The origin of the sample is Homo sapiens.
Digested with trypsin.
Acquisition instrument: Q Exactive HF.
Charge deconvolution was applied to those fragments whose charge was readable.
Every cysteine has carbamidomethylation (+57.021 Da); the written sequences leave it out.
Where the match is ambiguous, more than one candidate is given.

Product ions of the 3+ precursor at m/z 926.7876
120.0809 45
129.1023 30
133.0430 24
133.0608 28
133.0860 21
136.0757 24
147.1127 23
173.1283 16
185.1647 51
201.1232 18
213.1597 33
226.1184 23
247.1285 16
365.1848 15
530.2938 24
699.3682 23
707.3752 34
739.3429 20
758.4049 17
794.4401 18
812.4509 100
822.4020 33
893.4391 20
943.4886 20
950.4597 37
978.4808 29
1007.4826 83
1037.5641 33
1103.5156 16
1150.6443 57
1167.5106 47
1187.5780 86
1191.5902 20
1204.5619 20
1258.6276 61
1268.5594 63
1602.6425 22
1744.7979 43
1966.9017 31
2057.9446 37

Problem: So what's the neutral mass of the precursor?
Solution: The neutral mass is 2777.341 Da, from (m/z − 1.00728) × 3.

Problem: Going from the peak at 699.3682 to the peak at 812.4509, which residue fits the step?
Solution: The gap is 113.0827, which matches leucine or isoleucine (L/I), residue mass 113.0841.

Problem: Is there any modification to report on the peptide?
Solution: Yes, it has oxidation on M25.

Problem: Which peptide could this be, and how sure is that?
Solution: VLEDNKLPGAICSLTCGGADIGTAM[Oxidation]AK - 0.99

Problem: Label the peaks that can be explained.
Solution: 147.1127 (y1); 365.1848 (y3); 707.3752 (y7); 822.4020 (y8); 893.4391 (y9); 950.4597 (y10); 1007.4826 (y11); 1167.5106 (y12); 1268.5594 (y13); 1966.9017 (y20); 213.1597 (b2); 699.3682 (b6); 812.4509 (b7); 1037.5641 (b10); 1150.6443 (b11); 129.1023 (y1-H2O); 201.1232 (y2-NH3); 530.2938 (y6-CH4SO); 758.4049 (y8-CH4SO); 943.4886 (y11-CH4SO); 1103.5156 (y12-CH4SO); 1204.5619 (y13-CH4SO); 794.4401 (b7-H2O); 185.1647 (a2); 226.1184 (int. PGA); 133.0430 (immonium C(cam))

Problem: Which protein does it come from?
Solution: Alpha-aminoadipic semialdehyde dehydrogenase (ALDH7A1, P49419), residues 237 to 263.

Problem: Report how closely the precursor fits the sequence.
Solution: Since the calculated m/z is 926.7872, the error works out to +0.4 ppm.

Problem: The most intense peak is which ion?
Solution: The ion observed at m/z 812.4509 is b7. It represents the first 7 residues (VLEDNKL), charge 1+.